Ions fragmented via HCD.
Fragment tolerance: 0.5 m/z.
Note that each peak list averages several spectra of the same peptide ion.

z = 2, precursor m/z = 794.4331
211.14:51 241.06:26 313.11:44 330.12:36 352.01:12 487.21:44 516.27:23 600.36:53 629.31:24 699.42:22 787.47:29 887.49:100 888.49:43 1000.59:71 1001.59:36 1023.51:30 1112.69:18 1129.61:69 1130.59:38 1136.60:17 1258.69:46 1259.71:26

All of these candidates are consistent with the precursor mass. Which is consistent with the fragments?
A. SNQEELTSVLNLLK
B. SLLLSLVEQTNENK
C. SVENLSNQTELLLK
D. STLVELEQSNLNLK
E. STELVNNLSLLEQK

Candidate A, SNQEELTSVLNLLK. Counting the matched b and y ions gives 8 for A, 0 for B, 0 for C, 1 for D and 0 for E.

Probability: 99%
Ion assignments: y8 = 887.49 | y9 = 1000.59 | y10 = 1129.61 | y5 = 600.36 | y11 = 1258.69 | y4 = 487.21 | b3-17 = 313.11 | y8 13C = 888.49 | y10 13C = 1130.59 | y9 13C = 1001.59 | b3 = 330.12 | y11 13C = 1259.71 | y6 = 699.42 | y10-17 = 1112.69